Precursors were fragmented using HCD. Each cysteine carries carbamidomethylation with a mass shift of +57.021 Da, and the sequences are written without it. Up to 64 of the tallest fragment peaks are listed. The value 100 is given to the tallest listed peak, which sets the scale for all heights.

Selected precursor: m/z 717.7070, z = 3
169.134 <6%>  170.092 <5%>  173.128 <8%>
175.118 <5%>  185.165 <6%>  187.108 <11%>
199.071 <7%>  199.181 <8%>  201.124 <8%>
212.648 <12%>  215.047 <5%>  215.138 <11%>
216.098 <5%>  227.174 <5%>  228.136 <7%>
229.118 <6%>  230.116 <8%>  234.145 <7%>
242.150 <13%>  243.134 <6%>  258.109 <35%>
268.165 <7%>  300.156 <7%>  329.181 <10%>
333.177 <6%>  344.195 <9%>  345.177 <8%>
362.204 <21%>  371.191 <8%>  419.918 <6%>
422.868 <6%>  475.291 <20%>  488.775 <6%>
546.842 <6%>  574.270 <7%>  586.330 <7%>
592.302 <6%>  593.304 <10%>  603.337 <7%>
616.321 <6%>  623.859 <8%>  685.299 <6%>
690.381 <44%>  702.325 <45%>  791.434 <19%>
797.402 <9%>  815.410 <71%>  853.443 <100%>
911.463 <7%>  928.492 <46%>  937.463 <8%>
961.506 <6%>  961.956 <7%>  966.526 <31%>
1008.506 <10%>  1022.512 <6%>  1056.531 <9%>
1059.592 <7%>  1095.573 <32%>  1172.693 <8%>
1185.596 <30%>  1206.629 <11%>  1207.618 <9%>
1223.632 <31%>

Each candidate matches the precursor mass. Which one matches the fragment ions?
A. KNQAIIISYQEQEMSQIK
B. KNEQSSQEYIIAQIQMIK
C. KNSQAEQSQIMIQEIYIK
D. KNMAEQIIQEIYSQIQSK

Which one? D, KNMAEQIIQEIYSQIQSK. For the b and y ions, the match counts are 1 for A, 0 for B, 1 for C and 14 for D.

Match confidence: near certain, 99%
What each peak is:
- internal-II-CO, 199.181
- internal-EI-CO, 215.138
- internal-SQ, 216.098
- internal-II, 227.174
- internal-EQ-CO, 230.116
- y2, 234.145
- internal-QI, 242.150
- internal-EI, 243.134
- internal-EQ, 258.109
- internal-SQI, 329.181
- y3-H2O, 344.195
- y3-NH3, 345.177
- y3, 362.204
- internal-EQI, 371.191
- y4, 475.291
- b5, 574.270
- b10(2+), 593.304
- b6-NH3, 685.299
- y6, 690.381
- b6, 702.325
- b7-H2O, 797.402
- b7, 815.410
- y7, 853.443
- b8-NH3, 911.463
- b8, 928.492
- y8, 966.526
- y9, 1095.573
- b10, 1185.596
- y10, 1223.632